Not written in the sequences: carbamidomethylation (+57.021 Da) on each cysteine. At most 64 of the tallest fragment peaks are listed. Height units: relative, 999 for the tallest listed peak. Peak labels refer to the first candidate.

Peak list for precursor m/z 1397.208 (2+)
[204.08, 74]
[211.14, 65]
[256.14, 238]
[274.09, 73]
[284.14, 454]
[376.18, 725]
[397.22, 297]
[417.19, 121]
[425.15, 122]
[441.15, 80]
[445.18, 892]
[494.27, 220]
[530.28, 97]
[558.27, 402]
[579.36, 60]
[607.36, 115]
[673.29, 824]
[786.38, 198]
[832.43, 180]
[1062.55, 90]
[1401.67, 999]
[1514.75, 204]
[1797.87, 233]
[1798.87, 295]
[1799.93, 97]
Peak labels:
* 832.43 = y7+
* 1401.67 = y13+
* 1514.75 = y14+
* 1797.87 = y16+
* 445.18 = b3+
* 558.27 = b4+
* 673.29 = b5+
* 786.38 = b6+
* 417.19 = a3+
* 530.28 = a4+
* 211.14 = LP internal
* 256.14 = PW-CO internal
* 284.14 = PW internal
* 376.18 = FLD internal
* 397.22 = LPW internal
* 494.27 = PLPW internal
* 607.36 = PLPWL internal
* 1798.87 = y16+ isotope
Suggested sequence: (pyro)-QWFLDLPLPWLPGADTQGSNWIQK
Probability: 90%
Mods: cyclisation to pyroglutamate on the N-terminus | Elemental formula: C134H189N31O35 | Monoisotopic mass: 2792.3962 Da | Explained intensity: 92% | Bonds covered: 8 of 23 | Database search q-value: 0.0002 | Order not fixed by the main ion series: Q1-F3, P7-L8, P9-W10, P12-Q17, G18-K24

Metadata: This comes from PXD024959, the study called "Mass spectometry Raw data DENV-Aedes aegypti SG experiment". The study's record names Aedes aegypti and Dengue virus. Protein cleavage by trypsin.